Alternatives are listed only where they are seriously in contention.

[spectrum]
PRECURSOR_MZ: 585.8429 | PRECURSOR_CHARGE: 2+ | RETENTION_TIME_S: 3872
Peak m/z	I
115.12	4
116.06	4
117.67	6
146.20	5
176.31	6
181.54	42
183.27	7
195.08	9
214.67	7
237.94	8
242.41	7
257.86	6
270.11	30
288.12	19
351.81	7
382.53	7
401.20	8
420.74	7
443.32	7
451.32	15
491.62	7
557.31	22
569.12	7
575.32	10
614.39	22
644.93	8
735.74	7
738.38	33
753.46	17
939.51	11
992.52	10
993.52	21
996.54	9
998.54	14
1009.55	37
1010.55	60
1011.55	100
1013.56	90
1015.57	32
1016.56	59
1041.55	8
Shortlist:
- [Acetyl]-STGLRYK[TMTpro] (confidence 0.98)
Mods: acetylation on the N-terminus and a TMTpro tag on K7; Matched intensity: 17%; Cleavages seen: 4 of 6; Taxon: Mus musculus; Residues the ladder does not order: S1-G3
Peaks accounted for: 451.32 (y1) | 614.39 (y2) | 288.12 (b3) | 401.20 (b4) | 557.31 (b5) | 753.46 (y3-NH3) | 270.11 (b3-H2O)

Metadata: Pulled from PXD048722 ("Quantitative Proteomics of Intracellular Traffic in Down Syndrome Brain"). Sample species: Mus musculus. Conditions of this sample: strain: Ts65Dn x B6C3F1 offspring; material: cerebral cortex synaptic fraction; extract: Triton-insoluble synaptic fraction. Peptides were produced with trypsin as the protease. Instrument for these spectra: Orbitrap Fusion.